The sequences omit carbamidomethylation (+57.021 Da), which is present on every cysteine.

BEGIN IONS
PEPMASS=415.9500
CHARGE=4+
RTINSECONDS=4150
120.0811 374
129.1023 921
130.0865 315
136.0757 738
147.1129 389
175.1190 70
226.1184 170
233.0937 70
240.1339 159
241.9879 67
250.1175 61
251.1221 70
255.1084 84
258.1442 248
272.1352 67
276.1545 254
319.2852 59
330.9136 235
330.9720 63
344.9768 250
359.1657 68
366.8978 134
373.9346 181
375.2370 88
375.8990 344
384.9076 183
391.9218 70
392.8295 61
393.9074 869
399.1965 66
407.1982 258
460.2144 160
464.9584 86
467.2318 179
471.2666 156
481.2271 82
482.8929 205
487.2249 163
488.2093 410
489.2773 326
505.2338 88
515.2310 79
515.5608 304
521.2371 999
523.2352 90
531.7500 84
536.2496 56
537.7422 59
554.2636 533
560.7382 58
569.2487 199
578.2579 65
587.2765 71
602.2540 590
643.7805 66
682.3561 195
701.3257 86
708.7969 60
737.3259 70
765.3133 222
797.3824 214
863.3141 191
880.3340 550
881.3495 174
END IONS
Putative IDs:
  VDRSENYDKFMEK (90%)
Modified residues: none
Molecular formula: C71H109N19O25S
Precursor mass error: +8.8 ppm
Matched intensity: 48%
Protein's organism: Homo sapiens
Neutral mass: 1659.771 Da
Order taken from the database: R3-E5
Fragment ions: 147.11 [y1], 276.15 [y2], 407.20 [y3], 554.26 [y4], 682.36 [y5], 797.38 [y6], 399.20 [y6^2], 537.74 [y8^2], 482.89 [y11^3], 521.24 [y12^3], 587.28 [b5], 701.33 [b6], 129.10 [y1-18], 130.09 [y1-17], 258.14 [y2-18], 536.25 [y4-18], 359.17 [int(DRS)], 487.22 [int(RSEN)], 488.21 [int(DRSE)], 120.08 [immonium F], 136.08 [immonium Y]

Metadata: organism=Homo sapiens. Proteins were subjected to digestion with trypsin. Fragmentation used: HCD.